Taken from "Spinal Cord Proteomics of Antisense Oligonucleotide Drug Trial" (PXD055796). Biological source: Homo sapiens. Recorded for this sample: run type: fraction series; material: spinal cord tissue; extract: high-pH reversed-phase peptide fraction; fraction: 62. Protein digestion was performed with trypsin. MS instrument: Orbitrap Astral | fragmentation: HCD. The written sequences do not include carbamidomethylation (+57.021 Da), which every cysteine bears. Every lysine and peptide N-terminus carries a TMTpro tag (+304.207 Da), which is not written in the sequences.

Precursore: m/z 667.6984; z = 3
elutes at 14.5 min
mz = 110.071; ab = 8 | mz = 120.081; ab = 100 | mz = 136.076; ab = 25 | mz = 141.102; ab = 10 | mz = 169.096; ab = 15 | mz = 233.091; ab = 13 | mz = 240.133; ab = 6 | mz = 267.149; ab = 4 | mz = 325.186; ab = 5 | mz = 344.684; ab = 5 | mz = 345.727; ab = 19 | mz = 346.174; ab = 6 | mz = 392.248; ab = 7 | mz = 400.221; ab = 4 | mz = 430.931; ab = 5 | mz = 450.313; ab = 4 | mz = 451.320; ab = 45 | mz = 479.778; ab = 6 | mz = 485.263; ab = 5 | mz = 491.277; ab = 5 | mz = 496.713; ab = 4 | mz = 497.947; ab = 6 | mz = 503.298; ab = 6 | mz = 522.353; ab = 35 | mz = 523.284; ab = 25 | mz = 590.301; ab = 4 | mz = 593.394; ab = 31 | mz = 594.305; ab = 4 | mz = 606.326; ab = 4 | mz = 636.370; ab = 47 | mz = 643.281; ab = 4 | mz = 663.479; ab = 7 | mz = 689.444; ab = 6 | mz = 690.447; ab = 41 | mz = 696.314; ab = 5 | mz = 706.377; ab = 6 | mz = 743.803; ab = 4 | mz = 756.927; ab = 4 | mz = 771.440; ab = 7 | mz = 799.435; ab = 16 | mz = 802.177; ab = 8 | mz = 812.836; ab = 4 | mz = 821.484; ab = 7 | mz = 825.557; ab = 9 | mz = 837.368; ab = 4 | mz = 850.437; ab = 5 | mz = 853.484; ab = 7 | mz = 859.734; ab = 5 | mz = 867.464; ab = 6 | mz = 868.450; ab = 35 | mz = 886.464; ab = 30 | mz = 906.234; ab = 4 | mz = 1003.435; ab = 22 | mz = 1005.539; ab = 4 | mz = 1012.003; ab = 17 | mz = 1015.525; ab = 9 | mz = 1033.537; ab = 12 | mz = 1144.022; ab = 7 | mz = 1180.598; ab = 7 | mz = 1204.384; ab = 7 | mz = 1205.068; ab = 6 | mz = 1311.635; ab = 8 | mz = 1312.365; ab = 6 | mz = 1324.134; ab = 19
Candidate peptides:
1. SMLYSFFMPAAK	firm, 99%
PTMs: only the fixed ones | Molecular formula: C82[13C]14H147N15[15N]4O22S2 | Calculated mass: 2000.0761 Da | Explained intensity: 67% | Backbone bonds with an ion: 11 of 11 | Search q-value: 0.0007 | Organism: Homo sapiens | Order taken from the database: none
Assigned peaks: 120.081 (immonium F), 136.076 (immonium Y), 141.102 (internal PA-CO), 169.096 (internal PA), 240.133 (internal PAA), 345.727 (y4 2+), 392.248 (b1), 451.320 (y1), 522.353 (y2), 523.284 (b2), 593.394 (y3), 636.370 (b3), 690.447 (y4), 771.440 (a4), 799.435 (b4), 821.484 (y5), 868.450 (b5-H2O), 886.464 (b5), 1005.539 (a6), 1015.525 (b6-H2O), 1033.537 (b6), 1180.598 (b7), 1311.635 (b8)